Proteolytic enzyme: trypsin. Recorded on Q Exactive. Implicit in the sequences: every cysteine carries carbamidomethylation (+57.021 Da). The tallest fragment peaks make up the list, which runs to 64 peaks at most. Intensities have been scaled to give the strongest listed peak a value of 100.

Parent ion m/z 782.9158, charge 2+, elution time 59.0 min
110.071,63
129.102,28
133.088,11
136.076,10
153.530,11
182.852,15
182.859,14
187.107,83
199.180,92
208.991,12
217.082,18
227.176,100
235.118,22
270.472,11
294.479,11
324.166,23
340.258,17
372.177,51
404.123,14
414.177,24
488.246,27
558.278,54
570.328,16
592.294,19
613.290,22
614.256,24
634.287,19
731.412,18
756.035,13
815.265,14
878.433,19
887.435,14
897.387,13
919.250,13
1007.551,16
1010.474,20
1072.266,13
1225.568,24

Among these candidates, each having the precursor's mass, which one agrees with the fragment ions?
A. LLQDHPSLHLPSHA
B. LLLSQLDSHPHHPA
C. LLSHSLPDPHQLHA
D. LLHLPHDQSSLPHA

It's B: LLLSQLDSHPHHPA. Matched b and y ions by option: 1 for A, 10 for B, 1 for C and 2 for D.

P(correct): 99%
Identified fragments: 110.071 -> imm(H), 187.107 -> y2, 199.180 -> a2, 227.176 -> b2, 235.118 -> int(HP), 324.166 -> y3, 340.258 -> b3, 372.177 -> int(HPH), 558.278 -> y5, 613.290 -> y11(2+), 897.387 -> y8, 1007.551 -> b9, 1010.474 -> y9, 1225.568 -> y11